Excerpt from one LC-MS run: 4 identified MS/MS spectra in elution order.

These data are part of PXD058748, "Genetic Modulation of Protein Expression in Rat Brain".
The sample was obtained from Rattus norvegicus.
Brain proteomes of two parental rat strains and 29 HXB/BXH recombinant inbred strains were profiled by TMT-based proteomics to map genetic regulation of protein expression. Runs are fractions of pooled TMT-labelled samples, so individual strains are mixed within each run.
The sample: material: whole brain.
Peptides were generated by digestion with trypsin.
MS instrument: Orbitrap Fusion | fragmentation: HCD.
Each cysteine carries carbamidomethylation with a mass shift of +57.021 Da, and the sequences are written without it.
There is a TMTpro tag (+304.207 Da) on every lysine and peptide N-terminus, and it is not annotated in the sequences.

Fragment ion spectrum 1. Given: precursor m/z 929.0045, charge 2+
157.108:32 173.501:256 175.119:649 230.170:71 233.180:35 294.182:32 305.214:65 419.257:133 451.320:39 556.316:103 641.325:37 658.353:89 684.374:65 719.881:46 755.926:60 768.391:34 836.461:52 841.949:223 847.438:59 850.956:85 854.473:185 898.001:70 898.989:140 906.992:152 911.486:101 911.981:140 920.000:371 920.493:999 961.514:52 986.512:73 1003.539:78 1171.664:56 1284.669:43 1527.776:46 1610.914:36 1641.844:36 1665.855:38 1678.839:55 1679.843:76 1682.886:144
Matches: {"NHQYRPVPTLGDR": "secure"}
Explained peaks: 175.119 -> y1, 658.353 -> y6, 854.473 -> y8, 719.881 -> y12++, 419.257 -> b1, 556.316 -> b2, 684.374 -> b3, 847.438 -> b4, 1003.539 -> b5, 755.926 -> b10++, 1682.886 -> b12, 841.949 -> b12++, 157.108 -> y1-H2O, 641.325 -> y6-NH3, 836.461 -> y8-H2O, 1284.669 -> y11-NH3, 986.512 -> b5-NH3, 1665.855 -> b12-NH3, 920.000 -> precursor-H2O++, 920.493 -> precursor-NH3++, 294.182 -> PVP internal, 305.214 -> intact tag

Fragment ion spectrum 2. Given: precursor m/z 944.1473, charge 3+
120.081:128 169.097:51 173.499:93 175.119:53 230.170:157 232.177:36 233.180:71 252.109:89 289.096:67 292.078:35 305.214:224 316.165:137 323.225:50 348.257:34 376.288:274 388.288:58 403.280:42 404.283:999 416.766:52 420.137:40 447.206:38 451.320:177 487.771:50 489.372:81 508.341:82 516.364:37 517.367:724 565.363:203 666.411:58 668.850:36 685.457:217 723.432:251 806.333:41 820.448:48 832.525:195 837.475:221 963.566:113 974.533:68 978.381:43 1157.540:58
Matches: {"VIPAFMCQAGDFTNHNGTGGK": "secure"}
Explained peaks: 451.320 -> y1, 508.341 -> y2, 565.363 -> y3, 666.411 -> y4, 723.432 -> y5, 837.475 -> y6, 974.533 -> y7, 487.771 -> y7++, 668.850 -> y10++, 1157.540 -> y19++, 404.283 -> b1, 517.367 -> b2, 685.457 -> b4, 832.525 -> b5, 963.566 -> b6, 820.448 -> y6-NH3, 376.288 -> a1, 489.372 -> a2, 169.097 -> PA internal, 252.109 -> NH internal, 289.096 -> CQ internal, 292.078 -> MC internal, 316.165 -> PAF internal, 420.137 -> MCQ internal, 447.206 -> PAFM internal, 120.081 -> imm. F, 305.214 -> intact tag

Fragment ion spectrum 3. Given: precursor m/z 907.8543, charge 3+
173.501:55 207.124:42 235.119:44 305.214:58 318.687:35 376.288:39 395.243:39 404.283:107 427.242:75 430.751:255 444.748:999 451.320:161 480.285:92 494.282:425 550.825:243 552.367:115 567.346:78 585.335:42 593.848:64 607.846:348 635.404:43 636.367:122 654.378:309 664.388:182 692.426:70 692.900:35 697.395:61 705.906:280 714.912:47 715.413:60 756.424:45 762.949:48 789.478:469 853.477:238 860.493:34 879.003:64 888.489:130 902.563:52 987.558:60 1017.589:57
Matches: {"VYSPHVLNLTLVDLPGM[Oxidation]TK": "secure"}
Explained peaks: 451.320 -> y1, 552.367 -> y2, 756.424 -> y4, 853.477 -> y5, 427.242 -> y5++, 404.283 -> b1, 567.346 -> b2, 654.378 -> b3, 888.489 -> b5, 444.748 -> b5++, 987.558 -> b6, 494.282 -> b6++, 550.825 -> b7++, 607.846 -> b8++, 664.388 -> b9++, 714.912 -> b10++, 635.404 -> y3-CH4SO, 692.426 -> y4-CH4SO, 789.478 -> y5-CH4SO, 395.243 -> y5-CH4SO++, 902.563 -> y6-CH4SO, 1017.589 -> y7-CH4SO, 636.367 -> b3-H2O, 705.906 -> b10-H2O++, 376.288 -> a1, 860.493 -> a5, 207.124 -> PH-CO internal, 235.119 -> PH internal, 305.214 -> intact tag, 715.413 -> b10++ isotope

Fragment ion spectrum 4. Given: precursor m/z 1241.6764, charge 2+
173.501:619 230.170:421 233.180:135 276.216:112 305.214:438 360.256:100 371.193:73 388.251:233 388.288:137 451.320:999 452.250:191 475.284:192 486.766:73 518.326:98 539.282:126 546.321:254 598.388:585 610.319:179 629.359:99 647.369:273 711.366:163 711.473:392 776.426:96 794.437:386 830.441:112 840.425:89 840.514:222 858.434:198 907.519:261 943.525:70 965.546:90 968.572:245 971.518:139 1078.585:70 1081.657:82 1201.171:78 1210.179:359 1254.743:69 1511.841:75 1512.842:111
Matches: {"M[Oxidation]SATFIGNSTAIQELFK": "probable"}
Explained peaks: 451.320 -> y1, 598.388 -> y2, 711.473 -> y3, 840.514 -> y4, 968.572 -> y5, 1081.657 -> y6, 1511.841 -> y11, 452.250 -> b1, 539.282 -> b2, 610.319 -> b3, 711.366 -> b4, 858.434 -> b5, 971.518 -> b6, 475.284 -> b2-CH4SO, 546.321 -> b3-CH4SO, 647.369 -> b4-CH4SO, 794.437 -> b5-CH4SO, 840.425 -> b5-H2O, 907.519 -> b6-CH4SO, 1078.585 -> b8-CH4SO, 830.441 -> a5, 943.525 -> a6, 371.193 -> IQE internal, 305.214 -> intact tag, 1512.842 -> y11 isotope